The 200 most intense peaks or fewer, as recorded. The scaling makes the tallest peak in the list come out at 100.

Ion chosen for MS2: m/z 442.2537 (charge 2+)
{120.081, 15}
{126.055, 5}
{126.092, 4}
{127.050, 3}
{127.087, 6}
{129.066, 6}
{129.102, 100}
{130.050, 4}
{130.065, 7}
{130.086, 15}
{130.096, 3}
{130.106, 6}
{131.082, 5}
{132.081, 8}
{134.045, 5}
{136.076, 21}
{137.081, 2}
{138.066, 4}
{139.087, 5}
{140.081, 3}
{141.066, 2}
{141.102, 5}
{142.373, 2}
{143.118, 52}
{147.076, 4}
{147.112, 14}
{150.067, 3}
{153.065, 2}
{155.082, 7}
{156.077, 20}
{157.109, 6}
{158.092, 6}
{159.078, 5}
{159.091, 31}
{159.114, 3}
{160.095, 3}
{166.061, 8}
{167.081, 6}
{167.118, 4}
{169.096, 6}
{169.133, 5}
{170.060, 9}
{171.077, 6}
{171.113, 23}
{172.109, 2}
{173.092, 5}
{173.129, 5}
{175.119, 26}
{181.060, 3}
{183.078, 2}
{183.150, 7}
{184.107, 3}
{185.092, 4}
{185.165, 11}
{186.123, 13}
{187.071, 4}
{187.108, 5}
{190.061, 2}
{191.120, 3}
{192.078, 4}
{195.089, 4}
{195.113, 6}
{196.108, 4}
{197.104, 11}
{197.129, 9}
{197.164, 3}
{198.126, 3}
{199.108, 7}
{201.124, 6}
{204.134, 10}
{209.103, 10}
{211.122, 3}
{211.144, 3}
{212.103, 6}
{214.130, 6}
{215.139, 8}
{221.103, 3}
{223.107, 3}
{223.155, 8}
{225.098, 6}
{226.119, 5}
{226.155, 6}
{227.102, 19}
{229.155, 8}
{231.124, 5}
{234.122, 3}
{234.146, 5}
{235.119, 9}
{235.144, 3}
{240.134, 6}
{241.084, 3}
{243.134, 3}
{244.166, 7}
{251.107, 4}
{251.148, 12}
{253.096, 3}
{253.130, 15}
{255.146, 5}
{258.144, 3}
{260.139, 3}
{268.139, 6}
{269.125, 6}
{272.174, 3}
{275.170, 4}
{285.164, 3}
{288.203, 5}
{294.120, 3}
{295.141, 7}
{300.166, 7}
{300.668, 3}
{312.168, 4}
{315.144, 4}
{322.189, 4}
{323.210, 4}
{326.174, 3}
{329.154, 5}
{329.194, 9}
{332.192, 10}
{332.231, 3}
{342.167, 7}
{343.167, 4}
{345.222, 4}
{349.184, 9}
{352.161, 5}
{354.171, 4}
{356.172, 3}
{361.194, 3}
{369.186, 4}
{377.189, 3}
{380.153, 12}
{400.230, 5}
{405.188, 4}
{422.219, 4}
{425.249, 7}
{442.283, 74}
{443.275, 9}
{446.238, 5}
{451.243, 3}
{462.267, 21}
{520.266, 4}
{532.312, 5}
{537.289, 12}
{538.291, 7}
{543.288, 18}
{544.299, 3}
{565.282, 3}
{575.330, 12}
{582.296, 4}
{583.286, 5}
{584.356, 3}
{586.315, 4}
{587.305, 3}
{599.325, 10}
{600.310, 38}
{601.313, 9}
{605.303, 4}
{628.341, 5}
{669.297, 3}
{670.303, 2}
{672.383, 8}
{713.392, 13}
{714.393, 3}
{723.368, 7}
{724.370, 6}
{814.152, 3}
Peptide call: AVIGPNGAGK [99%]
Formula: C38H66N12O12 | Monoisotopic mass: 882.4923 Da | Cleavages seen: 8 of 9 | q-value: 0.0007 | Cleavage: one end was not made by the enzyme
Peak assignments:
y1-H2O 129.102
y1-NH3 130.086
a2 143.118
y1 147.112
b2 171.113
y2-H2O 186.123
y2-NH3 187.108
y2 204.134
y3-NH3 258.144
GPN internal 269.125
y3 275.170
b4-H2O 323.210
y4 332.192
y5 446.238
y6 543.288
y7-NH3 583.286
y7 600.310
y7 isotope 601.313
y8 713.392
y8 isotope 714.393

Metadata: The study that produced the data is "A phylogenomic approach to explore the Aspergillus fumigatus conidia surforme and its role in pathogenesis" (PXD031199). Experimental condition: material: conidial surface peptides (trypsin shaving); medium: potato dextrose agar. The digesting enzyme was trypsin. MS used: Q Exactive HF.